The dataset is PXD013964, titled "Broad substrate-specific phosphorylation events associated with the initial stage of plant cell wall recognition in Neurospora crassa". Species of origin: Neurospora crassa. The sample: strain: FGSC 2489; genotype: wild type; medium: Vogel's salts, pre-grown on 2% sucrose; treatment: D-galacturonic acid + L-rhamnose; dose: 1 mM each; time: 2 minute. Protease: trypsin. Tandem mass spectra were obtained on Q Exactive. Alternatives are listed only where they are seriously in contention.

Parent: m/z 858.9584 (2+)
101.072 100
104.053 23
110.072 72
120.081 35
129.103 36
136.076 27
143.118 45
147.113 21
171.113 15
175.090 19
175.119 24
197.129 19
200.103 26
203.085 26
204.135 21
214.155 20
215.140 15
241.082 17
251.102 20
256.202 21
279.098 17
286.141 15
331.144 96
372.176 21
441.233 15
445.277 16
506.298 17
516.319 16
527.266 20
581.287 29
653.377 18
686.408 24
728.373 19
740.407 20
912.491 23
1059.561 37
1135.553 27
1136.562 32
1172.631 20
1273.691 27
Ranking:
- MAQITIFTASHALQGK (99%)
Molecular formula: C76H125N21O22S
Theoretical neutral mass: 1715.9029 Da
Bonds covered: 11 of 15
Source protein: Cytochrome P450 51 (NCU02624, Q7SDI6)
Organism: Neurospora crassa
Neutral mass: 1715.902 Da
Ions assigned:
101.07 → immonium Q
104.05 → immonium M
110.07 → immonium H
120.08 → immonium F
129.10 → y1-H2O
147.11 → y1
175.09 → a2
197.13 → internal IT-H2O
200.10 → internal AQ
203.09 → b2
204.14 → y2
215.14 → internal IT
331.14 → b3
445.28 → y4
516.32 → y5
527.27 → b5-H2O
653.38 → y6
740.41 → y7
912.49 → y9
1059.56 → y10
1273.69 → y12